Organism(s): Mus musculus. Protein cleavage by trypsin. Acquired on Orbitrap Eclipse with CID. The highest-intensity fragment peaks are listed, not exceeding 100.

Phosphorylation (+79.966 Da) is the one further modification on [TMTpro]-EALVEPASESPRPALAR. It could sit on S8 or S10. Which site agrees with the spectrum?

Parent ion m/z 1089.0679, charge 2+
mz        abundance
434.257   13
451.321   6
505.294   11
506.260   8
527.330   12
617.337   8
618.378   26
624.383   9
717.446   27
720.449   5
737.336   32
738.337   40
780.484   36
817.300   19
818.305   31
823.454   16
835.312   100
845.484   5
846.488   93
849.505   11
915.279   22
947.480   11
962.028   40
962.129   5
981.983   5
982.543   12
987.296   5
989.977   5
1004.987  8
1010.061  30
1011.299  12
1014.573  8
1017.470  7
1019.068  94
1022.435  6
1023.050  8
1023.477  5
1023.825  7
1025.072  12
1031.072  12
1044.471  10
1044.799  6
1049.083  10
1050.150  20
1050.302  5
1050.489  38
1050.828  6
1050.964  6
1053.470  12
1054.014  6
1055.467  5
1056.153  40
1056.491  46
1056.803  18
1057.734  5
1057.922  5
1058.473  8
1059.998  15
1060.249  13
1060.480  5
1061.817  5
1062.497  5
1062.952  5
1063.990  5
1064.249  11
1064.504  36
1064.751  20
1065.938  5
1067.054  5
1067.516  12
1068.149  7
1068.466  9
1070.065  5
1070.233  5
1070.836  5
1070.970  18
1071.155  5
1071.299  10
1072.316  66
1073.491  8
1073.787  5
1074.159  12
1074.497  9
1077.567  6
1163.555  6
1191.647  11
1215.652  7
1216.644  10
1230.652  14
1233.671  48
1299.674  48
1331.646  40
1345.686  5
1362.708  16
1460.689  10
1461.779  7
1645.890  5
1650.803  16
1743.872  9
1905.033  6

On the basis of y8 at 947.480 and b9 at 1230.652, the site that fits is S10, not S8. The modified residue is S10: [TMTpro]-EALVEPASES[Phospho]PRPALAR.

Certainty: 0.99
Assigned peaks: 527.330: y5 | 780.484: y7 | 947.480: y8 | 1163.555: y10 | 1331.646: y12 | 1460.689: y13 | 1743.872: y16 | 434.257: b1 | 505.294: b2 | 618.378: b3 | 717.446: b4 | 846.488: b5 | 1014.573: b7 | 1230.652: b9 | 1650.803: b12 | 849.505: y8-H3PO4 | 1233.671: y12-H3PO4 | 617.337: y12-H3PO4^2 | 1362.708: y13-H3PO4 | 1461.779: y14-H3PO4 | 1645.890: y16-H3PO4 | 823.454: y16-H3PO4^2 | 1299.674: b10-H3PO4 | 1905.033: b16-H3PO4